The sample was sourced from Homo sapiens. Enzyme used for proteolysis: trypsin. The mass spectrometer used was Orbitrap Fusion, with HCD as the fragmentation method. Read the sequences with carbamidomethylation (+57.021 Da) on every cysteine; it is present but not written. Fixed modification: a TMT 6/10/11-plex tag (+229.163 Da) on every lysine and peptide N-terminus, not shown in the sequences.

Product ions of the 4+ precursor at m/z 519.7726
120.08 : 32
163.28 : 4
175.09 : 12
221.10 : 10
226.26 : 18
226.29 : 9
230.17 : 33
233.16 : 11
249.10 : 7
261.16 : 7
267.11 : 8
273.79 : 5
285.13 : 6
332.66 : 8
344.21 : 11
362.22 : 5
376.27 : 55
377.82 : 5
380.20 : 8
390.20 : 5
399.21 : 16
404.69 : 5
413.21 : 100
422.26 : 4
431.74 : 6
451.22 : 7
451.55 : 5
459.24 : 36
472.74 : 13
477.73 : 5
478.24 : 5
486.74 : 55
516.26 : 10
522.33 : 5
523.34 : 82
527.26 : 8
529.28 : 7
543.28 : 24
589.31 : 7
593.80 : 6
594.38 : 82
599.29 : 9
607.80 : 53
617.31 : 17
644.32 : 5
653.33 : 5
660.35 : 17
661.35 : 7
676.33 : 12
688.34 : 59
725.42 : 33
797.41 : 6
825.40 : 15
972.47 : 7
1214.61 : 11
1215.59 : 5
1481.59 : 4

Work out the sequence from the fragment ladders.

The uncharged mass of the precursor at m/z 519.7726 (4+) is 2075.061 Da.

y series, read from the C-terminus, starting from water plus a proton (19.018):
y1 376.27: +357.25 = K(+229.16)
y2 523.34: +147.07 = F
y3 594.38: +71.04 = A
y4 725.42: +131.04 = M
End of the y ladder to MH+: 1350.65 = residues left unassigned

b ladder, starting at 1.007 for a proton, read from the N-terminus:
b1 344.21: +343.20 = N with the terminal +229.16
b2 459.24: +115.03 = possibly D
b3 516.26: +57.02 = G
b4 617.31: +101.05 = T
b5 688.34: +71.03 = A
b6 825.40: +137.06 = H
b7 972.47: +147.07 = F

Between the cleavages of b 972.47 and y 725.42, by the precursor mass: 379.19 = residues left unassigned

What the steps support is N{115.03}GTAHF{379.19}MAFK; they leave the rest open.

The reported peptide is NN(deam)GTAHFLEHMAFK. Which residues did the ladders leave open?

The gap of 115.03 is N(deam), calculated 115.027.
The gap of 379.19 is LEH, calculated 379.186.
The whole peptide comes to 2075.066 Da, against 2075.061 measured.

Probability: 98%
Annotated peaks:
m/z 120.08: imm F
m/z 230.17: whole tag
m/z 233.16: internal-FL-CO
m/z 249.10: internal-EH-H2O
m/z 261.16: internal-FL
m/z 267.11: internal-EH
m/z 285.13: internal-HF
m/z 344.21: b1
m/z 376.27: y1
m/z 390.20: internal-FLE
m/z 404.69: b6-NH3++
m/z 413.21: b6++
m/z 431.74: y5++
m/z 451.22: b10+++
m/z 459.24: b2
m/z 486.74: b7++
m/z 516.26: b3
m/z 523.34: y2
m/z 527.26: internal-HFLE
m/z 543.28: b8++
m/z 589.31: a4
m/z 594.38: y3
m/z 599.29: b4-H2O
m/z 607.80: b9++
m/z 617.31: b4
m/z 660.35: a5
m/z 676.33: b10++
m/z 688.34: b5
m/z 725.42: y4
m/z 797.41: a6
m/z 825.40: b6
m/z 972.47: b7